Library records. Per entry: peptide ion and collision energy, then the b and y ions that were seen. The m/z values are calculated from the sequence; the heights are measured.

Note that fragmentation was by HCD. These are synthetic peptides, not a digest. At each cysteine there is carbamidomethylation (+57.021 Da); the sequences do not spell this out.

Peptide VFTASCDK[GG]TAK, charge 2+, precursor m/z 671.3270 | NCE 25
#1 1095.510; 100 <y9>
#2 548.259; 76 <y9++>
#3 923.425; 72 <y7>
#4 994.462; 50 <y8>
#5 247.144; 49 <b2>
#6 621.793; 42 <y10++>
#7 348.192; 25 <b3>
#8 836.393; 23 <y6>
#9 462.216; 10 <y7++>
#10 561.336; 9 <y4>
#11 676.362; 8 <y5>
#12 319.198; 6 <y3>
#13 497.735; 6 <y8++>
#14 147.113; 5 <y1>
#15 218.150; 5 <y2>
#16 419.229; 5 <b4>
#17 1195.541; 4 <b10>
#18 1023.456; 3 <b8>
#19 1242.578; 3 <y10>
#20 506.261; 2 <b5>
#21 781.319; 2 <b7>
#22 1124.504; 2 <b9>

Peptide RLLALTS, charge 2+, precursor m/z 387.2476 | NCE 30
#1 567.398; 100 <b5>
#2 454.314; 78 <b4>
#3 106.050; 30 <y1>
#4 207.098; 24 <y2>
#5 668.445; 17 <b6>
#6 383.277; 11 <b3>
#7 334.726; 7 <b6++>
#8 270.192; 3 <b2>

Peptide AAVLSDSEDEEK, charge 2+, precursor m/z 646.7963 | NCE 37
#1 242.150; 100 <b3>
#2 938.359; 90 <y8>
#3 143.081; 58 <b2>
#4 1051.443; 49 <y9>
#5 736.300; 45 <y6>
#6 520.225; 37 <y4>
#7 276.155; 32 <y2>
#8 851.326; 29 <y7>
#9 147.113; 22 <y1>
#10 405.198; 20 <y3>
#11 649.268; 9 <y5>
#12 1150.511; 8 <y10>
#13 355.234; 3 <b4>

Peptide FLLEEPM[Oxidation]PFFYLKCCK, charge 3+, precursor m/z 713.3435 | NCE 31
#1 753.851; 100 <y11++>
#2 261.160; 78 <b2>
#3 1262.606; 68 <y9>
#4 631.807; 34 <y9++>
#5 467.174; 22 <y3>
#6 595.269; 21 <y4>
#7 871.416; 21 <y6>
#8 939.435; 19 <y14++>
#9 1018.485; 18 <y7>
#10 708.353; 16 <y5>
#11 307.143; 11 <y2>
#12 705.324; 10 <y10++>
#13 374.244; 9 <b3>
#14 818.372; 9 <y12++>
#15 882.893; 9 <y13++>
#16 1165.553; 5 <y8>
#17 147.113; 4 <y1>
#18 503.286; 3 <b4>
#19 1506.694; 3 <y11>
#20 436.212; 2 <y6++>
#21 509.746; 2 <y7++>
#22 876.417; 1 <b7>
#23 995.977; 1 <y15++>

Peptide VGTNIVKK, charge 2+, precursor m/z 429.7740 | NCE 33
#1 147.113; 100 <y1>
#2 759.472; 100 <y7>
#3 601.403; 57 <y5>
#4 275.208; 50 <y2>
#5 258.145; 31 <b3>
#6 372.188; 30 <b4>
#7 374.276; 24 <y3>
#8 702.451; 23 <y6>
#9 157.097; 22 <b2>
#10 380.240; 18 <y7++>
#11 485.272; 17 <b5>
#12 487.360; 17 <y4>
#13 351.729; 14 <y6++>

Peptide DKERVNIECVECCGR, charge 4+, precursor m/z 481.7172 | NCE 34
#1 552.202; 100 <y4>
#2 392.171; 55 <y3>
#3 492.759; 52 <b8++>
#4 572.774; 41 <b9++>
#5 681.244; 34 <y5>
#6 232.140; 32 <y2>
#7 175.119; 30 <y1>
#8 428.238; 25 <b7++>
#9 371.696; 14 <b6++>
#10 276.604; 10 <y4++>
#11 984.511; 10 <b8>
#12 742.384; 9 <b6>
#13 622.309; 6 <b10++>
#14 529.273; 5 <b4>
#15 855.468; 5 <b7>
#16 196.589; 3 <y3++>
#17 244.129; 3 <b2>
#18 628.341; 3 <b5>
#19 1144.542; 1 <b9>